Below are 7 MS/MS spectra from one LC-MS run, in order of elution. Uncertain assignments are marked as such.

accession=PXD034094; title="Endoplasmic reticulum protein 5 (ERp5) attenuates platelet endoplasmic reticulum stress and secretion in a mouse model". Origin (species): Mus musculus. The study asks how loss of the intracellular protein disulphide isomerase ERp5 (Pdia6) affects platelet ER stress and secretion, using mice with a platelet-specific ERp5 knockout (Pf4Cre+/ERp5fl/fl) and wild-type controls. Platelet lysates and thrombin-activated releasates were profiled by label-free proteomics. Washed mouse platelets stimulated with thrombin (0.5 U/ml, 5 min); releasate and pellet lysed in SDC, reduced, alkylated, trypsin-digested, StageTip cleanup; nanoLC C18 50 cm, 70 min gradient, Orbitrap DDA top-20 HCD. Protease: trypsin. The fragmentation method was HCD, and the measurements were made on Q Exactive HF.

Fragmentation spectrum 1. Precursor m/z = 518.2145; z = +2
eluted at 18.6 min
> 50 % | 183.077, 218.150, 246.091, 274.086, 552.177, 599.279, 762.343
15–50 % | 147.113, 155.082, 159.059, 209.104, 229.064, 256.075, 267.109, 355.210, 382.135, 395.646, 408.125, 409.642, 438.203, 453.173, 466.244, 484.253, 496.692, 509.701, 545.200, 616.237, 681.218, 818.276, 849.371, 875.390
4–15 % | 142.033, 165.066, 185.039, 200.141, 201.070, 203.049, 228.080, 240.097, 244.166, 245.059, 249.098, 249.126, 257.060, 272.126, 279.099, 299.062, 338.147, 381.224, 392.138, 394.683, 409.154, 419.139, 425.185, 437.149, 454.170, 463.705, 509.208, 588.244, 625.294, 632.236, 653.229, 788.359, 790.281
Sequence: [+26.0157]-C[+57.0215]SYDEHAK (0.90)
Annotated peaks: 147.113 is y1 | 159.059 is a1 | 200.141 is y2-H2O | 209.104 is internal HA | 218.150 is y2 | 246.091 is a2 | 249.098 is internal EH-H2O | 256.075 is b2-H2O | 267.109 is internal EH | 274.086 is b2 | 279.099 is internal YD | 338.147 is internal EHA | 355.210 is y3 | 382.135 is internal DEH | 409.154 is a3 | 409.642 is b6²⁺ | 419.139 is b3-H2O | 437.149 is b3 | 453.173 is internal DEHA | 466.244 is y4-H2O | 484.253 is y4 | 509.208 is prec-H2O²⁺ | 509.701 is prec-NH3²⁺ | 545.200 is internal YDEH | 552.177 is b4 | 599.279 is y5 | 653.229 is a5 | 681.218 is b5 | 762.343 is y6 | 790.281 is a6 | 818.276 is b6 | 849.371 is y7

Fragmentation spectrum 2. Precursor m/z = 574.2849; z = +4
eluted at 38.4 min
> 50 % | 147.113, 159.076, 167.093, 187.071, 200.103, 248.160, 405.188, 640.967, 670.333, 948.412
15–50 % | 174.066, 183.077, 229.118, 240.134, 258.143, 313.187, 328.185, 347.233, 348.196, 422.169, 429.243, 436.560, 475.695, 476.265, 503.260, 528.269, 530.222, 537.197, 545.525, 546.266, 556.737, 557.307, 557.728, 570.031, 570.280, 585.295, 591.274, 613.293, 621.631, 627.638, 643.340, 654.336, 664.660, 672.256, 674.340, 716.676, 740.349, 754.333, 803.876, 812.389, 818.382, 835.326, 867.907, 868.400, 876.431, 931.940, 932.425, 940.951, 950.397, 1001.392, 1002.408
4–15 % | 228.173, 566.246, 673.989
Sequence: DAVKEEDSLH[+57.0215]WQRPGDVQK (0.70)
Annotated peaks: 147.113 is y1 | 159.076 is a2 | 187.071 is b2 | 258.143 is a3 | 436.560 is y10³⁺ | 503.260 is y12³⁺ | 545.525 is y18⁴⁺ | 570.031 is prec-NH3⁴⁺ | 570.280 is prec-NH3⁴⁺ M+1 | 591.274 is b10²⁺ | 627.638 is y15³⁺ | 640.967 is b16³⁺ | 643.340 is y6 | 654.336 is y10²⁺ | 670.333 is y16³⁺ | 673.989 is b17³⁺ | 716.676 is b18³⁺ | 867.907 is y14-NH3²⁺ | 876.431 is y14²⁺ | 931.940 is y15-H2O²⁺ | 932.425 is y15-NH3²⁺ | 940.951 is y15²⁺

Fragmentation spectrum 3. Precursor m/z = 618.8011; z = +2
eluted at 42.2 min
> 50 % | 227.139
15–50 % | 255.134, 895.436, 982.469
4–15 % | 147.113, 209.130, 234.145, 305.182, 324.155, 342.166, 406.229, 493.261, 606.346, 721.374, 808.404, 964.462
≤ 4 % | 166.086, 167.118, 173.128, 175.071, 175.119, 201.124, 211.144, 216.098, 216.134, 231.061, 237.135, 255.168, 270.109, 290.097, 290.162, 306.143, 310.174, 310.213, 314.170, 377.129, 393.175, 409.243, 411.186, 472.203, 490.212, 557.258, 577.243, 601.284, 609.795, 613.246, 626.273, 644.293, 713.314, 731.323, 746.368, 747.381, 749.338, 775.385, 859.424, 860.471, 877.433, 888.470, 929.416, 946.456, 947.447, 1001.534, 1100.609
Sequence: [+26.0157]-DLSSSDLSTASK (0.80)
Annotated peaks: 147.113 is y1 | 173.128 is internal LS-CO | 175.071 is internal SS | 201.124 is internal LS | 216.134 is y2-H2O | 227.139 is a2 | 234.145 is y2 | 255.134 is b2 | 290.097 is internal SSD | 305.182 is y3 | 314.170 is a3 | 324.155 is b3-H2O | 342.166 is b3 | 377.129 is internal SSSD | 406.229 is y4 | 411.186 is b4-H2O | 493.261 is y5 | 606.346 is y6 | 609.795 is prec-H2O²⁺ | 613.246 is b6-H2O | 721.374 is y7 | 808.404 is y8 | 877.433 is y9-H2O | 895.436 is y9 | 964.462 is y10-H2O | 982.469 is y10

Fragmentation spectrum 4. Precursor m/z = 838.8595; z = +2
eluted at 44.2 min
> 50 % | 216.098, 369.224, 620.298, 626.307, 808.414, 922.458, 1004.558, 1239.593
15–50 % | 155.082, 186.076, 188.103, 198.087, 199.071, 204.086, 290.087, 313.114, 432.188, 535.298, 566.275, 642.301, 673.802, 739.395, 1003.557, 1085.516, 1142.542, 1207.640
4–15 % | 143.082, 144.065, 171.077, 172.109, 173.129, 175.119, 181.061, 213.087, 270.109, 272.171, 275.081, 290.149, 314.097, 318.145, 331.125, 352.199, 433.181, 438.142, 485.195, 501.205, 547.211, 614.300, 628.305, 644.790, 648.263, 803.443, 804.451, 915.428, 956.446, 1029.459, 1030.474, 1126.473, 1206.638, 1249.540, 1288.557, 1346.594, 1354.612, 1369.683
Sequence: NTDPGYNC[+57.0215]LP[+15.9949]C[+57.0215]PPR (0.40)
Annotated peaks: 175.119 is y1 | 188.103 is a2 | 198.087 is b2-H2O | 199.071 is b2-NH3 | 216.098 is b2 | 270.109 is internal DPG | 272.171 is y2 | 313.114 is b3-H2O | 314.097 is b3-NH3 | 318.145 is internal PGY | 331.125 is b3 | 352.199 is y3-NH3 | 369.224 is y3 | 432.188 is internal PGYN | 438.142 is internal YNC[+57.0215] | 485.195 is b5 | 642.301 is y5 | 648.263 is b6 | 673.802 is y11²⁺ | 1029.459 is y8 | 1249.540 is y10 | 1346.594 is y11

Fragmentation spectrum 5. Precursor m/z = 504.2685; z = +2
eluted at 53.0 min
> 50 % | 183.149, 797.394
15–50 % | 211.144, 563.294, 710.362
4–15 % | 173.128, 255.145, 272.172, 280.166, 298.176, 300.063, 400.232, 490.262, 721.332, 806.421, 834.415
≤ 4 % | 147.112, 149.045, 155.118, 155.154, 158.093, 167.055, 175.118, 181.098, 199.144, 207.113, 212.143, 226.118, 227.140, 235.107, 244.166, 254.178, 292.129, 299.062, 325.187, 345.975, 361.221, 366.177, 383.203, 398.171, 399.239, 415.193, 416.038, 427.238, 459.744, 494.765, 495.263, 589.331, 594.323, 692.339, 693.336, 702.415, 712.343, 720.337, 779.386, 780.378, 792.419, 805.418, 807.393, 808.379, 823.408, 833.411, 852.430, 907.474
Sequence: [+26.0157]-ALSFYQPR (0.85)
Annotated peaks: 158.093 is y1-NH3 | 175.118 is y1 | 183.149 is a2 | 207.113 is internal SF-CO | 211.144 is b2 | 226.118 is internal QP | 235.107 is internal SF | 255.145 is y2-NH3 | 272.172 is y2 | 280.166 is b3-H2O | 292.129 is internal YQ | 298.176 is b3 | 383.203 is y3-NH3 | 398.171 is internal SFY | 400.232 is y3 | 427.238 is b4-H2O | 495.263 is prec-H2O²⁺ | 563.294 is y4 | 693.336 is y5-NH3 | 710.362 is y5 | 779.386 is y6-H2O | 797.394 is y6 | 805.418 is a7 | 833.411 is b7

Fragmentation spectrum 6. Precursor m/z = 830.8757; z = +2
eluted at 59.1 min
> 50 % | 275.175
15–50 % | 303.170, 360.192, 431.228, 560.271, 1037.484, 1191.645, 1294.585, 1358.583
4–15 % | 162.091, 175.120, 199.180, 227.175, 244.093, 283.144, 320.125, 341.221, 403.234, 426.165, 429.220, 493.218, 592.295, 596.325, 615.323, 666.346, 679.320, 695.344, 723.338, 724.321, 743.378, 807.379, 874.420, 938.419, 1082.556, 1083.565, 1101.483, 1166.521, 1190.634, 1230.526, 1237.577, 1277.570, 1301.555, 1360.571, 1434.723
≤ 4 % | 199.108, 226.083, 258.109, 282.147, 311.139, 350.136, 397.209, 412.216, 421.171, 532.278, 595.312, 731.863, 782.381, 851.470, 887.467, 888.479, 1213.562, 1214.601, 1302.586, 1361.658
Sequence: [+26.0157]-YLGAEYMQSVGNM[+15.9949]R (0.90)
Annotated peaks: 162.091 is a1 | 175.120 is y1 | 258.109 is internal GAE | 275.175 is a2 | 303.170 is b2 | 360.192 is b3 | 403.234 is a4 | 421.171 is internal GAEY | 429.220 is y4-CH4SO | 431.228 is b4 | 493.218 is y4 | 532.278 is a5 | 560.271 is b5 | 615.323 is y6-CH4SO | 679.320 is y6 | 695.344 is a6 | 723.338 is b6 | 743.378 is y7-CH4SO | 807.379 is y7 | 874.420 is y8-CH4SO | 938.419 is y8 | 1037.484 is y9-CH4SO | 1101.483 is y9 | 1166.521 is y10-CH4SO | 1230.526 is y10 | 1294.585 is y12-CH4SO | 1301.555 is y11 | 1358.583 is y12

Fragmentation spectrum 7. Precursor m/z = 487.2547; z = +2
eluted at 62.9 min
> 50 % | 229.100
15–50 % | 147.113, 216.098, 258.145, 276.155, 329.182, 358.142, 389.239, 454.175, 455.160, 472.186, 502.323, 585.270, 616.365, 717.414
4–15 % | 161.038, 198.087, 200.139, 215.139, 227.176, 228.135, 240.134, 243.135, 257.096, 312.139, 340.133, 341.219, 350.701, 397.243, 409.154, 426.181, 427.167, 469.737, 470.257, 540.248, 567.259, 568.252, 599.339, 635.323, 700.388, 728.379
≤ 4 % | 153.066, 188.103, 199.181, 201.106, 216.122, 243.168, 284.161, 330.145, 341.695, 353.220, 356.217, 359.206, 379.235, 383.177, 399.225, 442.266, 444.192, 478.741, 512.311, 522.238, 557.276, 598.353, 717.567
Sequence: C[+39.9949]LTNLIEK (0.75)
Annotated peaks: 147.113 is y1 | 188.103 is internal TN-CO | 198.087 is internal TN-H2O | 199.181 is internal LI-CO | 200.139 is internal NL-CO | 215.139 is internal LT | 216.098 is internal TN | 227.176 is internal LI | 228.135 is internal NL | 229.100 is a2 | 243.135 is internal IE | 257.096 is b2 | 258.145 is y2-H2O | 276.155 is y2 | 329.182 is internal LTN | 330.145 is a3 | 340.133 is b3-H2O | 341.219 is internal NLI | 350.701 is y6-NH3²⁺ | 356.217 is internal LIE | 358.142 is b3 | 389.239 is y3 | 442.266 is internal LTNL | 444.192 is a4 | 454.175 is b4-H2O | 455.160 is b4-NH3 | 470.257 is internal NLIE | 472.186 is b4 | 478.741 is prec-NH3²⁺ | 502.323 is y4 | 557.276 is a5 | 567.259 is b5-H2O | 585.270 is b5 | 598.353 is y5-H2O | 599.339 is y5-NH3 | 616.365 is y5 | 700.388 is y6-NH3 | 717.414 is y6